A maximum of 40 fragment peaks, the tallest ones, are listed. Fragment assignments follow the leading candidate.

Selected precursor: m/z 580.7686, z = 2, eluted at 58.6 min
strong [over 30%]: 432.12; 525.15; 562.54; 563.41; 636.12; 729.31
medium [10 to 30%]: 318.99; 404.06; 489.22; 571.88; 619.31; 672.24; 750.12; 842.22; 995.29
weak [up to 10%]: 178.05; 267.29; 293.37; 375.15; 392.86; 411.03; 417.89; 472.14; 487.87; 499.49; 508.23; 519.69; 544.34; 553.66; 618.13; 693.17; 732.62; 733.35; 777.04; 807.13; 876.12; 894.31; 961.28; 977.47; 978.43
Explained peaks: y4 = 411.03; y5 +N = 525.15; y6 +F = 672.24; y7 +G = 729.31; y8 +L = 842.22; b3 +GFN = 318.99; b4 +L = 432.12; b5 +G = 489.22; b6 +F = 636.12; b7 +N = 750.12; b8 +G = 807.13; b9 +S = 894.31; b10 +T = 995.29; b5-NH3 = 472.14; b6-H2O = 618.13; b6-NH3 = 619.31; b7-NH3 = 733.35; b9-H2O = 876.12; b10-H2O = 977.47; a4 = 404.06; prec-H2O(2+) = 571.88
Sequence: GFNLGFNGSTF
Match confidence: fairly confident, 90%
Chemical formula: C54H73N13O16 | Theoretical neutral mass: 1159.5298 Da | Bonds covered: 8 of 10 | Source protein: L-dopachrome isomerase (Os06g0699500, Q0D9T7) | Location: 105-115

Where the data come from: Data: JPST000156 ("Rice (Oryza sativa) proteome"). Sample organism: Oryza sativa. Proteins were subjected to digestion with trypsin. These are CID spectra acquired on LTQ Orbitrap. Fragment tolerance: 0.5 m/z.